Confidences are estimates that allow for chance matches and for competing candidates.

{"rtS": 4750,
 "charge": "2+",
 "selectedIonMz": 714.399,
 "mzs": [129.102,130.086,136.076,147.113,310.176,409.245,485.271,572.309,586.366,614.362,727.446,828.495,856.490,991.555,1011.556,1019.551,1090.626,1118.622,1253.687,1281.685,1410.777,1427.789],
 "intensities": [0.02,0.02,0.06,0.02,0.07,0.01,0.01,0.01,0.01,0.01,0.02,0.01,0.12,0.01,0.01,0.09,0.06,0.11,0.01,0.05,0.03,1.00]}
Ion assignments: 147.113: y1, 310.176: y2, 409.245: y3, 572.309: y4, 614.362: b6, 727.446: b7, 856.490: b8, 1019.551: b9, 1118.622: b10, 1281.685: b11, 129.102: y1-H2O, 130.086: y1-NH3, 1253.687: y11-H2O, 586.366: a6, 828.495: a8, 991.555: a9, 1090.626: a10, 1427.789: p, 136.076: immonium Y
Putative peptide: RTIATALEYVYK (99%)
Formula: C66H106N16O19
Intensity explained: 97%
Cleavages seen: 6 of 11
Neutral mass: 1426.783 Da

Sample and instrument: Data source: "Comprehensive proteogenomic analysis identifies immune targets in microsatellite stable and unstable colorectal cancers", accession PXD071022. Biological source: Homo sapiens. Sample conditions: material: primary tumor tissue (colon); clinical group: colorectal adenocarcinoma; extract: HLA class I peptides (W6/32 immunoprecipitation). Enzyme field: none; sample not digested. The measurements were made on Orbitrap Ascend.